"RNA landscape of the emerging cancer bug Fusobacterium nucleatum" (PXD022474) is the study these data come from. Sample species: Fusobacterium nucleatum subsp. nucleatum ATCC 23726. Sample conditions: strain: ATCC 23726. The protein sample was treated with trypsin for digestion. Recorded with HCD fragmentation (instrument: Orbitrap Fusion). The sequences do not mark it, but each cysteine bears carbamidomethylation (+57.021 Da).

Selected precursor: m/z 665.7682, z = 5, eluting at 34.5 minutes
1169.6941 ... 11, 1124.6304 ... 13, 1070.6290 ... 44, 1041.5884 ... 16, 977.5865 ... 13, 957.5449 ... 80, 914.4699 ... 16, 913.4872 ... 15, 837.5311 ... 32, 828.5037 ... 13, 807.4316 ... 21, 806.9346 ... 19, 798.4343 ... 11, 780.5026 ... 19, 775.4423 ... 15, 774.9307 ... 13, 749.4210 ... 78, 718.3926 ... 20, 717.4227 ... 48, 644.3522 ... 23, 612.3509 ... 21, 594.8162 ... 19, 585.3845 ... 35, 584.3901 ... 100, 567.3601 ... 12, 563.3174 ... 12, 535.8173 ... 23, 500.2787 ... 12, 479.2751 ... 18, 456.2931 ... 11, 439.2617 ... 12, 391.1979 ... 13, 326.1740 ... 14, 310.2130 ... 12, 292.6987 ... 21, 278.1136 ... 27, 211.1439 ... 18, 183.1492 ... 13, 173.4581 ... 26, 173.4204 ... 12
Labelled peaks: 584.3901 y5; 292.6987 y5++; 780.5026 y7 +PV; 837.5311 y8 +G; 1041.5884 y10 +GM[Oxidation]; 594.8162 y11++ +M[Oxidation]; 644.3522 y12++ +V; 749.4210 y14++ +PL; 806.9346 y15++ +D; 913.4872 y18++ +GGV; 278.1136 b2 +YN; 391.1979 b3 +L; 828.5037 b7; 957.5449 b8 +E; 479.2751 b8++; 1070.6290 b9 +I; 535.8173 b9++; 1169.6941 b10 +V; 567.3601 y5-NH3; 977.5865 y10-CH4SO; 1124.6304 y11-CH4SO; 717.4227 y14-CH4SO++; 774.9307 y15-CH4SO++; 612.3509 b11-NH3++; 183.1492 int(PL-CO); 211.1439 int(PL); 310.2130 int(PLV); 326.1740 int(DPL); 807.4316 y15++ 13C
Candidate: YNLKPLVEIVATGTGGVDPLVM[Oxidation]GM[Oxidation]GPVPAIRK (confidence 90%)
Monoisotopic mass: 3323.7985 Da
Error: +1.8 ppm
Protein: Acetyl-CoA C-acetyltransferase (atoB, D5RE94)
Protein positions: 268-299
Protein's organism: Fusobacterium nucleatum
Precursor neutral mass: 3323.805 Da